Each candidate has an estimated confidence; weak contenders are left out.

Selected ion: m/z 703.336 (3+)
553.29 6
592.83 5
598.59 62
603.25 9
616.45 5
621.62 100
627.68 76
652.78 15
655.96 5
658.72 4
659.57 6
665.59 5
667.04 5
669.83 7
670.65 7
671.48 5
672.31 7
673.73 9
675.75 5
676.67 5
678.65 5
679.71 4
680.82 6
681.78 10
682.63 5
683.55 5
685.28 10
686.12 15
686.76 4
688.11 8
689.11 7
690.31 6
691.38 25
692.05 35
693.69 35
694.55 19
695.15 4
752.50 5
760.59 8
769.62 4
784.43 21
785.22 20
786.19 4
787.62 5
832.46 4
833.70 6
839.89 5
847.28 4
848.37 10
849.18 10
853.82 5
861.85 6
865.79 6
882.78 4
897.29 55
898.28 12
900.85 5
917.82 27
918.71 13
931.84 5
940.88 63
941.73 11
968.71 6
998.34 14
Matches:
- LDSPQYTVVHSESDFEVR (99%)
Modified residues: none
Backbone bonds with an ion: 9 of 17
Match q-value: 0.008
Precursor neutral mass: 2106.986 Da
Cleavage: one end was not made by the enzyme
Order not fixed by the main ion series: Y6-T7, V9-E12, S13-E16, V17-R18
Matched peaks: 598.59 is y15³⁺; 603.25 is y10²⁺; 627.68 is y16³⁺; 652.78 is y11²⁺; 752.50 is y6; 784.43 is y13²⁺; 848.37 is y14²⁺; 897.29 is y15²⁺; 917.82 is b16²⁺; 940.88 is y16²⁺; 998.34 is y17²⁺

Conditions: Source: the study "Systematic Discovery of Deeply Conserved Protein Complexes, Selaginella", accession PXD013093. The material is from Selaginella moellendorffii. Conditions of this sample: run type: fraction series; material: green tissue; extract: native protein extract, size exclusion chromatography; fraction: SEC fraction 20. The proteins underwent trypsin digestion. Data were collected on Orbitrap Fusion Lumos. The fragment scans are low resolution (about ±0.5 m/z).